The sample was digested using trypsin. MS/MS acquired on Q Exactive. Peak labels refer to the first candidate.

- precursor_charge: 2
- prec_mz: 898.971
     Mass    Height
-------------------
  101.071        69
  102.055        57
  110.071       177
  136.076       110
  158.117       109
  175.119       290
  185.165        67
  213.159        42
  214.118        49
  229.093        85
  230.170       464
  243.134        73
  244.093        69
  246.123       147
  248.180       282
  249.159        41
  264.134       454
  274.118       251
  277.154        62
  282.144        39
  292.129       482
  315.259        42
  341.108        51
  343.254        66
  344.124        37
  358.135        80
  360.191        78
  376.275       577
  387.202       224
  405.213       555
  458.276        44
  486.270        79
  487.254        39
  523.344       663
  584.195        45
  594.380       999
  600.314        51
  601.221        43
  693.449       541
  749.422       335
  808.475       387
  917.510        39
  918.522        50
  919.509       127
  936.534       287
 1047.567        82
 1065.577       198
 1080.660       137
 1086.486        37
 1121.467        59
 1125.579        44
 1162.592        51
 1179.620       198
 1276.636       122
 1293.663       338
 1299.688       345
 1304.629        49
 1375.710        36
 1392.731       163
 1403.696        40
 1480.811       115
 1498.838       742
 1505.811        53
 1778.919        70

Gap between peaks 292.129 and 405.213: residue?
The peaks are 113.084 apart, matching leucine or isoleucine (L/I) with residue mass 113.084.

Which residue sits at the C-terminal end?
Lysine (K)

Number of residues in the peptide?
13 residues in total.

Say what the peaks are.
y1 +K(tmt) 376.275; y2 +F 523.344; y3 +A 594.380; y4 +V 693.449; y5 +D 808.475; y6 +Q 936.534; y7 +E 1065.577; y8 +N 1179.620; y9 +N 1293.663; y10 +V 1392.731; y11 +L 1505.811; b2 +QY 292.129; b3 +L 405.213; y6-H2O 918.522; y6-NH3 919.509; y7-H2O 1047.567; y8-NH3 1162.592; y9-NH3 1276.636; y10-NH3 1375.710; b2-H2O 274.118; b3-H2O 387.202; b4-H2O 486.270; b4-NH3 487.254; b5-H2O 600.314; b9-H2O 1086.486; a1 101.071; a2 264.134; LV-CO internal 185.165; LV internal 213.159; VN internal 214.118; NN internal 229.093; NE internal 244.093; YL-CO internal 249.159; YL internal 277.154; NNE internal 358.135; Imm-E 102.055; Imm-Y 136.076; intact tag 230.170

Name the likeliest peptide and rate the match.
QYLVNNEQDVAFK(tmt)
Confidence in the match: 99%